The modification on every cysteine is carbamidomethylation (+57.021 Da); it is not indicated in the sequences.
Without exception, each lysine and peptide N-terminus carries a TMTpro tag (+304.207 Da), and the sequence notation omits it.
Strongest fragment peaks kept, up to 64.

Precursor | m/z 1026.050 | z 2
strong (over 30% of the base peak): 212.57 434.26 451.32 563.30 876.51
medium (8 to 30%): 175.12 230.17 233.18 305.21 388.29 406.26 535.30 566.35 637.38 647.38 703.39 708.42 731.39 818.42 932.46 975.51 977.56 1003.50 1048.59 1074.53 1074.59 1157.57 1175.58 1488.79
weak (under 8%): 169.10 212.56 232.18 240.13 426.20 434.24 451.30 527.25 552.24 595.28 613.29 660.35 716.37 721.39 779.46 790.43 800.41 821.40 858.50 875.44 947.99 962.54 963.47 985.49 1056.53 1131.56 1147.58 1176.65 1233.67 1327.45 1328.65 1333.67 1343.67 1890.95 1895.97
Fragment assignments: [(451.32, "y1"), (434.26, "b1"), (563.30, "b2"), (876.51, "y6"), (637.38, "y3"), (566.35, "y2"), (305.21, "tag ion"), (1003.50, "b8"), (731.39, "b4"), (1074.53, "b9"), (535.30, "a2"), (977.56, "y7"), (708.42, "y4"), (406.26, "a1"), (932.46, "b7"), (818.42, "b5"), (703.39, "a4"), (1175.58, "b10"), (975.51, "a8"), (1048.59, "y8"), (1488.79, "y14"), (1157.57, "b10-H2O"), (660.35, "b3"), (800.41, "b5-H2O"), (779.46, "y5"), (169.10, "internal PA"), (1056.53, "b9-H2O"), (1343.67, "b12"), (790.43, "a5"), (426.20, "internal PAAAD"), (240.13, "internal PAA"), (1233.67, "y11"), (1176.65, "y10"), (858.50, "y6-H2O"), (985.49, "b8-H2O"), (1147.58, "a10"), (875.44, "b6")]
Interpretation: EEPASGGAATPAAADK
Confidence in the match: near certain
Modified residues: only the fixed ones | Monoisotopic mass: 2050.0828 Da | Share of listed intensity explained: 75% | Bond coverage: 15 of 15 | Precursor neutral mass: 2050.085 Da | Residues the ladder does not order: none

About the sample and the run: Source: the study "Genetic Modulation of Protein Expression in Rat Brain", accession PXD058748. The sample comes from Rattus norvegicus. The proteins had been digested by trypsin. Recorded with HCD fragmentation (instrument: Orbitrap Fusion).